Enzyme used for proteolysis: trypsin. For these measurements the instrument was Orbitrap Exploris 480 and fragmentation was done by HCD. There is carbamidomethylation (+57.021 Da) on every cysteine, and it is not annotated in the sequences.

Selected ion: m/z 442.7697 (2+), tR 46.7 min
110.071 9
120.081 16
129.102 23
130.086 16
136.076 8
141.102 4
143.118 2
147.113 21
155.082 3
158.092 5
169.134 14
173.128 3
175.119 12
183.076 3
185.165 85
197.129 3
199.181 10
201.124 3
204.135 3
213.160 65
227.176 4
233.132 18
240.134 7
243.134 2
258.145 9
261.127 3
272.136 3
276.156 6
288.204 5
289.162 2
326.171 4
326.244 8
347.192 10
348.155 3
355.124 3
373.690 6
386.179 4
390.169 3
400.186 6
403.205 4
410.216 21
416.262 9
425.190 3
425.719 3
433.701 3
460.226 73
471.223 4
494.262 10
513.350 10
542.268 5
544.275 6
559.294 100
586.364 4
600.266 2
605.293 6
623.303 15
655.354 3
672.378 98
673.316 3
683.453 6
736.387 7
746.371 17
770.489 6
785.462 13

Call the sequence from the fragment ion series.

The precursor, m/z 442.7697 with charge state 2+, has neutral mass 883.525 Da.

Series: y; read from: C-terminus; start: water plus a proton (19.018):
y1 175.119: +156.101 = R
y? 289.162: +114.043 = a mass that would fit N, or G + G
y? 403.205: +114.043 = N
y? 460.226: +57.021 = G
y? 559.294: +99.068 = V
y? 672.378: +113.084 = L/I
y? 785.462: +113.084 = L/I
Step from the last y ion to MH+: 99.07 = V

The b ions, taken from the N-terminus, build up from a proton (1.007):
b2 213.160: +212.153 = perhaps L/I + V (order unknown)
b3 326.244: +113.084 = L/I

From these steps alone: VLLVGN<gap 114.043>R. L = Leu or Ile.

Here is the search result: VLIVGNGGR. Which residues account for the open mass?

114.043 Da is GG, whose residues add up to 114.043.
Calculated mass 883.524 Da; observed 883.525 Da.

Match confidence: 99%
Ion assignments: 175.119 y1; 289.162 y3; 403.205 y4; 460.226 y5; 559.294 y6; 672.378 y7; 785.462 y8; 213.160 b2; 326.244 b3; 158.092 y1-NH3; 272.136 y3-NH3; 386.179 y4-NH3; 542.268 y6-NH3; 655.354 y7-NH3; 185.165 a2; 199.181 int. LI-CO; 227.176 int. LI
Probably mixed in: M[Oxidation]LEFAEK/2 at m/z 442.22, with 147.113 y1; 261.127 b2; 276.156 y2; 347.192 y3; 390.169 b3; 494.262 y4; 623.303 y5; 736.387 y6